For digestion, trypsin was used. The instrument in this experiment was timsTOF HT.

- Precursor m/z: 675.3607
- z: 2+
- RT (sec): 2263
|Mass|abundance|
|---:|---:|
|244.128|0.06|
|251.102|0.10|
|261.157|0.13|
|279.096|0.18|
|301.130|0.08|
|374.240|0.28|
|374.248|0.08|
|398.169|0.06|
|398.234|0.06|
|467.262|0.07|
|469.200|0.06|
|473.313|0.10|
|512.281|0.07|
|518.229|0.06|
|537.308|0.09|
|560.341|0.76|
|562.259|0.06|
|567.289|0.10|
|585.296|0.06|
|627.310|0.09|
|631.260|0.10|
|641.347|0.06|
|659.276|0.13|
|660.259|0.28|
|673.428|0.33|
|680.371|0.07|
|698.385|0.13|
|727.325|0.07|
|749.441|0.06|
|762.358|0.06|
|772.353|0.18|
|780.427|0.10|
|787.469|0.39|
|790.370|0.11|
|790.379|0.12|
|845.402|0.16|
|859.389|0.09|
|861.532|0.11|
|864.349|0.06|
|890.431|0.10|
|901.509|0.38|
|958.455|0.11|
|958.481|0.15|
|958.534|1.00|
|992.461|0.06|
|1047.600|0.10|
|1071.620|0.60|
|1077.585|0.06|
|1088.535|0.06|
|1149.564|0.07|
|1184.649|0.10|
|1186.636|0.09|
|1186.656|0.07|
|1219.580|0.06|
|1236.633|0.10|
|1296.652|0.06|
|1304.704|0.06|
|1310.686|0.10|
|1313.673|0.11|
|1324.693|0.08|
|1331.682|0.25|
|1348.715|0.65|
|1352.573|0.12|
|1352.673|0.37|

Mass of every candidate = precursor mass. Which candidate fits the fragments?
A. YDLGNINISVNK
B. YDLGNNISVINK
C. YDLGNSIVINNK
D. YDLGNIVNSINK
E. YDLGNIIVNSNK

B; YDLGNNISVINK.

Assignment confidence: 99%
Peak assignments: y2-NH3 (244.128); a2 (251.102); y2 (261.157); b2 (279.096); y3 (374.240); y4 (473.313); y5 (560.341); b6-H2O (659.276); b6-NH3 (660.259); y6 (673.428); b7-H2O (772.353); y7 (787.469); b7 (790.370); b8-H2O (859.389); y8 (901.509); b9-H2O (958.455); y9 (958.534); y10 (1071.620); y11 (1186.636)